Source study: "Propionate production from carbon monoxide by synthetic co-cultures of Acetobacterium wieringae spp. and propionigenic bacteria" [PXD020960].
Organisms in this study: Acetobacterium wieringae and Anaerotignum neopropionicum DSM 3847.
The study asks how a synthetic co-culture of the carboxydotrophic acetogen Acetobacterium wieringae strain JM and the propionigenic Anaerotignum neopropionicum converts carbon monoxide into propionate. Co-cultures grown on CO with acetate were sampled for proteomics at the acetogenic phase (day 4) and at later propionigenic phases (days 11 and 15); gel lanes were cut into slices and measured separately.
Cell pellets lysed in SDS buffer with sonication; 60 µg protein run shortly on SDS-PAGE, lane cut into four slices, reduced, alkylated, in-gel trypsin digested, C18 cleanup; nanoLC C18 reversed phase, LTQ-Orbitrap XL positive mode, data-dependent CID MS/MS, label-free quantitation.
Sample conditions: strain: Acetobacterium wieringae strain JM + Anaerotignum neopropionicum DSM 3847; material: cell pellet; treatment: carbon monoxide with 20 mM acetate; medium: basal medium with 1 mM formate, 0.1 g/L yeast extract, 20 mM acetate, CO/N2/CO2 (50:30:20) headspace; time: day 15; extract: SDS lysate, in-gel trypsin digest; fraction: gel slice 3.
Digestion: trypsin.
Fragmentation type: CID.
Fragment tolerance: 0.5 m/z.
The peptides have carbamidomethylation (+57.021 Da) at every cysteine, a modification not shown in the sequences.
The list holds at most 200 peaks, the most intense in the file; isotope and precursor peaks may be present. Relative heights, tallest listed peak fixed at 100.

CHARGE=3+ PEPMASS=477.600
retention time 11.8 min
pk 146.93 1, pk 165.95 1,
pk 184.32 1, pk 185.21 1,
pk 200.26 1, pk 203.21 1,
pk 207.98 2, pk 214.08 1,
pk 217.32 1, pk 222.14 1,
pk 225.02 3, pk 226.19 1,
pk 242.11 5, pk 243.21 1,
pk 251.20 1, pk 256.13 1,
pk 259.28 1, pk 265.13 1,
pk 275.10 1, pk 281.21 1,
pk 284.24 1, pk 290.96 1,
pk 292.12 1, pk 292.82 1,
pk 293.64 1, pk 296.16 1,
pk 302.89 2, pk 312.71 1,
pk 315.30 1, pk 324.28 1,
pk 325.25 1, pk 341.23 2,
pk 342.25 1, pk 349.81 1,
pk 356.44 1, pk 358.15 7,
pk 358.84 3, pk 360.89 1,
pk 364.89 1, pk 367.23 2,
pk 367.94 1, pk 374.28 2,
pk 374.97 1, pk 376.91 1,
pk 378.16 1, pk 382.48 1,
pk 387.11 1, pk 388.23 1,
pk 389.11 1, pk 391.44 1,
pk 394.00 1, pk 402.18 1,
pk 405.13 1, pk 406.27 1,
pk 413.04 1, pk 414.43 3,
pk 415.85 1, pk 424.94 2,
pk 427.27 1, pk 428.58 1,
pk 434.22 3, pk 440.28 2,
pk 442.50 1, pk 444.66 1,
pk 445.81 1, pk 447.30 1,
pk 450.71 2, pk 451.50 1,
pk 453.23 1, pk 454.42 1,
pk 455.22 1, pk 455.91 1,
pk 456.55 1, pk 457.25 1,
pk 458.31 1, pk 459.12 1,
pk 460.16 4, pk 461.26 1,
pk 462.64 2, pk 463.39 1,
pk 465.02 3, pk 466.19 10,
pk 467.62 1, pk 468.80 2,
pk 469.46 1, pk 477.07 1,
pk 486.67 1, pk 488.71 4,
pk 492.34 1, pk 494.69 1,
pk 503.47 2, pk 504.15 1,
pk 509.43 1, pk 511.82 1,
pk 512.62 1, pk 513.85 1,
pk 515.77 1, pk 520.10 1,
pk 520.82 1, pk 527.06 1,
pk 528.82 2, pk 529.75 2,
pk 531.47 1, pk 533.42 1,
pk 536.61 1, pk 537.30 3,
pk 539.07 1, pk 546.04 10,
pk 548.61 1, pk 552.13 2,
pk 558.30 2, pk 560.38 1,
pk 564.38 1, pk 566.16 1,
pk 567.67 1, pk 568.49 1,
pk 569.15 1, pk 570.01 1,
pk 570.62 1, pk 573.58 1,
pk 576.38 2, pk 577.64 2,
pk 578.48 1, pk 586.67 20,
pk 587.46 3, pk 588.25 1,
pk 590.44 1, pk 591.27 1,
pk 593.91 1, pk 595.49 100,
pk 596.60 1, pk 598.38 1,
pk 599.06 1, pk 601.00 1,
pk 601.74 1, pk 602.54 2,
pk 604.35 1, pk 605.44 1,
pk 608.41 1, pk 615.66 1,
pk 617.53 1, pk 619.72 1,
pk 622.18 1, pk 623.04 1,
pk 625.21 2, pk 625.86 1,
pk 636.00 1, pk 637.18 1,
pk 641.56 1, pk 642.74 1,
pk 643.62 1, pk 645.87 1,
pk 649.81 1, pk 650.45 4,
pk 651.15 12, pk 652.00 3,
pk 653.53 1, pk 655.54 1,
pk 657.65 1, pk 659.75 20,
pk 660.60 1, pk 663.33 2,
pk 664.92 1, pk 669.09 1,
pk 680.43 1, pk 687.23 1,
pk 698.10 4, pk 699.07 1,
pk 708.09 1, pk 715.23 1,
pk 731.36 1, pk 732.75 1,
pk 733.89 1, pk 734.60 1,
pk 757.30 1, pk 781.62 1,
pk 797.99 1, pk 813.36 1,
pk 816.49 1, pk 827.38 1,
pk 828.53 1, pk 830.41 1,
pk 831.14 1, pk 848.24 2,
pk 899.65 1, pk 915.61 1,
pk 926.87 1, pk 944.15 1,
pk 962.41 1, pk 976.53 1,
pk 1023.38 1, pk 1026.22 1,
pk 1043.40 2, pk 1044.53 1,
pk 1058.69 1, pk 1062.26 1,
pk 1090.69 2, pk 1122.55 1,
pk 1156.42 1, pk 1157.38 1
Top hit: IQVNKDETEVKK, probability 0.99
Molecular formula: C61H107N17O22
Theoretical neutral mass: 1429.7777 Da
Explained intensity: 54%
Measured neutral mass: 1429.778 Da
Stretches of unproven order: E9-K12
Ion assignments: b2-NH3+ 225.02, b2+ 242.11, y5++ 302.89, y6++ 367.23, b7++ 414.43, b8++ 465.02, y8++ 488.71, y4+ 503.47, y9++ 546.04, y10-NH3++ or y10-H2O++ 586.67, y10++ 595.49, y11-H2O++ 650.45, y11-NH3++ 651.15, y11++ 659.75, b6+ 698.10, b6+ isotope 699.07, y7+ 848.24